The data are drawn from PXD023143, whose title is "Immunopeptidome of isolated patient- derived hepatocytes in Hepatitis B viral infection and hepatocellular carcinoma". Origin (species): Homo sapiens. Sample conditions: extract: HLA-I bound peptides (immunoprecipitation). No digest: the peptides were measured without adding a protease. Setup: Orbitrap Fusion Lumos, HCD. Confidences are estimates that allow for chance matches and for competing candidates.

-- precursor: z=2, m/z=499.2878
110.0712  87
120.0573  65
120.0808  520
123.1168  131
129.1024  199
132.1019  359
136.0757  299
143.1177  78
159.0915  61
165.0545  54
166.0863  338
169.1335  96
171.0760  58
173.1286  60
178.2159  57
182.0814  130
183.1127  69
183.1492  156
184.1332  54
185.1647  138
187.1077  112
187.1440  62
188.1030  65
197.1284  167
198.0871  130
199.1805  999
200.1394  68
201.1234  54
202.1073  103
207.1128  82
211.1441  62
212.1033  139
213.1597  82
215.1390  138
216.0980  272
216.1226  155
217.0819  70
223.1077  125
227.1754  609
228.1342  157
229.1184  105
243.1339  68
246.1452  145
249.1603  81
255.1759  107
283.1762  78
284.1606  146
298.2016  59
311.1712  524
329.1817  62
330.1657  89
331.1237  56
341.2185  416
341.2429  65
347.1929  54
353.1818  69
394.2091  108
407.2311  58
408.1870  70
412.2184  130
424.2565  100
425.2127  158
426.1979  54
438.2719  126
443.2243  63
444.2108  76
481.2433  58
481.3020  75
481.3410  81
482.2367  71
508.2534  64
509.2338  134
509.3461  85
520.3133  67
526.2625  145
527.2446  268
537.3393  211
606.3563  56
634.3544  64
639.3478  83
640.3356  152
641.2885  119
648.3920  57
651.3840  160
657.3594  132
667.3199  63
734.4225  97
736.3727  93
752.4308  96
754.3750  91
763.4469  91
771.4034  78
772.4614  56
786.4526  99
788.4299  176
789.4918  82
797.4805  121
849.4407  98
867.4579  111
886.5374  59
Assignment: ILNPVNTNL [confident]
Molecular formula: C44H76N12O14; Precursor error: +0.7 ppm; Explained intensity: 44%; Bonds covered: 7 of 8; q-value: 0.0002; Taxon: Homo sapiens; Neutral mass: 996.561 Da; Residues the ladder does not order: none
Assignments: 132.1019: y1; 199.1805: a2; 227.1754: b2; 228.1342: y2-H2O; 229.1184: y2-NH3; 246.1452: y2; 311.1712: internal-NPV; 329.1817: y3-H2O; 330.1657: y3-NH3; 341.2185: b3; 347.1929: y3; 412.2184: internal-PVNT; 424.2565: internal-LNPV; 425.2127: internal-NPVN; 438.2719: b4; 443.2243: y4-H2O; 444.2108: y4-NH3; 509.3461: a5; 520.3133: b5-NH3; 526.2625: internal-PVNTN; 537.3393: b5; 634.3544: b6-NH3; 639.3478: y6-H2O; 640.3356: y6-NH3; 651.3840: b6; 657.3594: y6; 734.4225: b7-H2O; 752.4308: b7; 754.3750: y7-NH3; 771.4034: y7; 849.4407: b8-NH3; 867.4579: y8-NH3